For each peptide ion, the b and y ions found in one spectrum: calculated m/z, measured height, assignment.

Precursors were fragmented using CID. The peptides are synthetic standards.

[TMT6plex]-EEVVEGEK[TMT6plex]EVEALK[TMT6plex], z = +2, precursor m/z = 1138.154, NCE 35
'359.213','700' [b1]
'376.276','5898' [y1]
'488.255','4399' [b2]
'489.360','3101' [y2]
'560.397','2600' [y3]
'587.324','5400' [b3]
'637.908','1300' [y7++]
'679.882','400' [b8++]
'686.392','3999' [b4]
'689.440','2300' [y4]
'702.429','700' [y8++]
'730.940','4700' [y9++]
'744.403','1200' [b9++]
'788.508','2800' [y5]
'793.938','2100' [b10++]
'795.461','2500' [y10++]
'815.435','7100' [b5]
'844.995','1899' [y11++]
'858.459','4299' [b11++]
'872.456','1600' [b6]
'894.530','7300' [y12++]
'917.551','2700' [y6]
'950.519','3301' [b13++]
'959.051','3101' [y13++]
'1001.499','4399' [b7]
'1274.808','2300' [y7]
'1358.757','2000' [b8]
'1403.851','300' [y8]
'1460.872','10000' [y9]
'1487.799','3501' [b9]
'1586.868','1500' [b10]
'1589.915','3899' [y10]
'1688.984','1200' [y11]
'1715.910','4399' [b11]
'1786.948','2400' [b12]
'1788.052','2300' [y12]
'1900.031','2500' [b13]
'1917.094','500' [y13]

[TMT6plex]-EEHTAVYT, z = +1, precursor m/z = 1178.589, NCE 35
'359.213','200' [b1]
'488.255','800' [b2]
'625.314','1100' [b3]
'691.341','300' [y6]
'726.362','1500' [b4]
'797.399','4500' [b5]
'820.384','200' [y7]
'896.468','10000' [b6]
'1059.531','8101' [b7]

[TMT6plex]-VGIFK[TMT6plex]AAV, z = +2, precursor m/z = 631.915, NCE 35
'329.239','1899' [b1]
'386.260','1400' [b2]
'499.344','1899' [b3]
'502.339','3501' [b5++]
'537.857','7500' [b6++]
'573.376','10000' [b7++]
'617.418','1000' [y4]
'646.413','800' [b4]
'764.487','2800' [y5]
'877.571','700' [y6]
'934.592','5000' [y7]

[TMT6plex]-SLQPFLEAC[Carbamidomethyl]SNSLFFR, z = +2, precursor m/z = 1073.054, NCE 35
'317.202','600' [b1]
'430.286','1700' [b2]
'469.256','300' [y3]
'558.345','6099' [b3]
'582.340','200' [y4]
'655.398','200' [b4]
'669.372','300' [y5]
'783.415','300' [y6]
'794.385','200' [y13++]
'802.466','1500' [b5]
'870.447','700' [y7]
'914.956','100' [y15++]
'915.550','1600' [b6]
'1030.477','1100' [y8]
'1044.593','2100' [b7]
'1101.515','3401' [y9]
'1115.630','900' [b8]
'1230.557','2200' [y10]
'1275.661','400' [b9]
'1343.641','1300' [y11]
'1362.693','200' [b10]
'1476.735','300' [b11]
'1490.710','600' [y12]
'1563.767','200' [b12]
'1587.762','10000' [y13]
'1676.852','200' [b13]
'1715.821','900' [y14]
'1823.920','200' [b14]
'1828.905','600' [y15]
'1970.988','300' [b15]

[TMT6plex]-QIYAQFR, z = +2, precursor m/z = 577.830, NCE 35
'175.119','1400' [y1]
'322.187','600' [y2]
'358.229','6099' [b1]
'450.246','600' [y3]
'471.313','4900' [b2]
'521.283','2400' [y4]
'634.376','6299' [b3]
'684.346','5601' [y5]
'705.413','4299' [b4]
'797.430','8101' [y6]
'833.472','10000' [b5]
'980.540','3201' [b6]

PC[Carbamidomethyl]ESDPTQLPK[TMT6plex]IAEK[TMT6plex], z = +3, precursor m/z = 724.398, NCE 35
'258.091','400' [b2]
'376.276','400' [y1]
'387.133','400' [b3]
'474.165','300' [b4]
'505.318','300' [y2]
'523.852','100' [y5++]
'572.379','4600' [y6++]
'576.355','500' [y3]
'589.192','2900' [b5]
'628.921','1600' [y7++]
'686.245','200' [b6]
'689.440','800' [y4]
'692.950','1000' [y8++]
'741.877','200' [b11++]
'743.474','300' [y9++]
'787.293','100' [b7]
'792.000','10000' [y10++]
'798.419','400' [b12++]
'833.937','300' [b13++]
'849.514','900' [y11++]
'893.030','1600' [y12++]
'898.458','300' [b14++]
'915.351','300' [b8]
'957.551','2100' [y13++]
'1028.435','500' [b9]
'1037.566','300' [y14++]
'1143.750','200' [y6]

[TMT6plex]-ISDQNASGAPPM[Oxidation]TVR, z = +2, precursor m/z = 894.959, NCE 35
'343.254','1200' [b1]
'375.235','200' [y3]
'430.286','600' [b2]
'545.313','9399' [b3]
'619.323','300' [y5]
'673.372','900' [b4]
'716.376','5601' [y6]
'723.836','300' [y14++]
'787.415','1700' [y7]
'844.435','1200' [y8]
'858.452','1500' [b6]
'931.467','900' [y9]
'945.484','1200' [b7]
'1002.505','1700' [y10]
'1073.542','10000' [b9]
'1116.547','500' [y11]
'1170.595','300' [b10]
'1244.605','4600' [y12]
'1359.632','400' [y13]
'1414.683','200' [b12]
'1446.664','1700' [y14]
'1515.731','100' [b13]
'1614.799','800' [b14]

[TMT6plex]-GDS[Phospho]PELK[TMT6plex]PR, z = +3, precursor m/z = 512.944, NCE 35
'175.119','300' [y1]
'272.172','300' [y2]
'315.218','500' [y3++]
'371.760','1200' [y4++]
'402.219','600' [b2]
'436.282','100' [y5++]
'484.808','10000' [y6++]
'568.307','300' [y7++]
'569.217','400' [b3]
'625.821','100' [y8++]
'633.331','600' [b7++]
'681.857','200' [b8++]
'795.312','200' [b5]
'871.556','200' [y5]